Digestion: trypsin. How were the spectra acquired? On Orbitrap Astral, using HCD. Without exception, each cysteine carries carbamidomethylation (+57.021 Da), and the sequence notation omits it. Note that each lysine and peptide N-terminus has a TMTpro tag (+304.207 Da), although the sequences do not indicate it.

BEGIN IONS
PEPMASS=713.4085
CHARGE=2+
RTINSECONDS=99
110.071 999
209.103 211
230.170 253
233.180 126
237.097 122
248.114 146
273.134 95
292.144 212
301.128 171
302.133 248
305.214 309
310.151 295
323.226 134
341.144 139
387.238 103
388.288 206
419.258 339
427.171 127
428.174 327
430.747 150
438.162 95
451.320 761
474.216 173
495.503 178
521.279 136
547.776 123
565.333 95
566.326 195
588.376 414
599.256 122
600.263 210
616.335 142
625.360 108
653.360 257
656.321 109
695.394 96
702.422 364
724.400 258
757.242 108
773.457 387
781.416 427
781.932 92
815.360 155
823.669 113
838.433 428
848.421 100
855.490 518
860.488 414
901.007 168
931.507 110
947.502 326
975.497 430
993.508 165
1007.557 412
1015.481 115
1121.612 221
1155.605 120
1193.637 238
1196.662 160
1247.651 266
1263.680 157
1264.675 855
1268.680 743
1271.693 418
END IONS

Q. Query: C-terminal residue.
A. Lysine (K).

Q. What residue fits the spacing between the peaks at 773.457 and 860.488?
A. gap=87.031; residue=serine (S); residue mass=87.032

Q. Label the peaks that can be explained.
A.
  451.320 y1
  588.376 y2
  702.422 y4
  773.457 y5
  387.238 y5++
  860.488 y6
  430.747 y6++
  1007.557 y7
  419.258 b1
  566.326 b2
  653.360 b3
  724.400 b4
  781.416 b5
  838.433 b6
  975.497 b7
  625.360 a3
  947.502 a7
  110.071 immonium H
  305.214 whole tag

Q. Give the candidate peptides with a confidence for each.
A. NFSAGGHK
Posterior probability: 99%
Alternatives: none found